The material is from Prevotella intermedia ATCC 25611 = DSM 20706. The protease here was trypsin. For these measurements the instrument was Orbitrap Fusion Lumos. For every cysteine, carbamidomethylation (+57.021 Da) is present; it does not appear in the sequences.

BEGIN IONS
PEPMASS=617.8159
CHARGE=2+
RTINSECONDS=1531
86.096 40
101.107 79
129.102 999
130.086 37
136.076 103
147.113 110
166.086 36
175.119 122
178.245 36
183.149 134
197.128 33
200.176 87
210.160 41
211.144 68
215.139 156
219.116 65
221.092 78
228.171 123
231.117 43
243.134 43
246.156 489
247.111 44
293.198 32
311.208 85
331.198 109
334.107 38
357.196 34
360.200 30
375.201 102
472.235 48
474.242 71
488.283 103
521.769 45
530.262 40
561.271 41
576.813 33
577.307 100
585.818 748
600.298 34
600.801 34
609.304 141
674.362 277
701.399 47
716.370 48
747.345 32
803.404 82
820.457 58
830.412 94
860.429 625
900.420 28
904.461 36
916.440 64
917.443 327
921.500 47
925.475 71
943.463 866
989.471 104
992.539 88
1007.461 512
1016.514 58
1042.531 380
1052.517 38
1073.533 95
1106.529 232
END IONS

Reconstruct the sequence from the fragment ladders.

For precursor m/z 617.8159 and charge 2+: neutral mass 1233.617 Da.

The y-ion series, read from the C-terminus, with a start of 19.018 (water plus a proton):
y1 175.119: +156.101 = R
y2 246.156: +71.037 = A
y4 488.283: +242.127 = a gap, perhaps E + L/I, or K + N
y5 674.362: +186.079 = W
y6 803.404: +129.042 = E
y8 1007.461: +204.057 = a gap, perhaps G + M(+15.99)
y9 1106.529: +99.068 = V
Delta (MH+ - last y): 128.10 = K

The b ions, taken from the N-terminus, build up from a proton (1.007):
b2 228.171: +227.164 = a gap, perhaps K + V
b 561.271: +333.100 = a gap, perhaps M(+15.99) + W
b 747.345: +186.074 = W
b 860.429: +113.084 = L/I
b 989.471: +129.042 = E
Last b ion to whole peptide (MH+, less water): 227.14 = a gap, perhaps A + R, or L/I + N, or Q + V

So far the sequence reads KV[204.057 Da]EWLEAR, with masses in place of the unread parts. Read L as L or I.

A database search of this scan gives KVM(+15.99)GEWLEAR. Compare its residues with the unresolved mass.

204.057 Da is M(+15.99)G, whose residues add up to 204.057.
Calculated mass 1233.618 Da; observed 1233.617 Da.

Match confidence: firm, 99%
Fragment ions:
| m/z | ion |
|---|---|
| 86.096 | immonium L/I |
| 101.107 | a1 |
| 175.119 | y1 |
| 200.176 | a2 |
| 210.160 | b2-H2O |
| 211.144 | b2-NH3 |
| 228.171 | b2 |
| 246.156 | y2 |
| 311.208 | b3-CH4SO |
| 334.107 | internal M(+15.99)GE |
| 357.196 | b3-H2O |
| 488.283 | y4 |
| 561.271 | b5 |
| 585.818 | prec-CH4SO^2+ |
| 609.304 | prec-NH3^2+ |
| 674.362 | y5 |
| 747.345 | b6 |
| 803.404 | y6 |
| 860.429 | b7 |
| 925.475 | b8-CH4SO |
| 943.463 | y8-CH4SO |
| 989.471 | b8 |
| 1007.461 | y8 |
| 1042.531 | y9-CH4SO |
| 1106.529 | y9 |
Probably co-isolated: YGVSNELNANR, charge 2, m/z 618.80; its peaks: b2 221.092, y3 360.200, y4 474.242, y6 716.370, y7 830.412, y8 917.443, y9 1016.514, y10 1073.533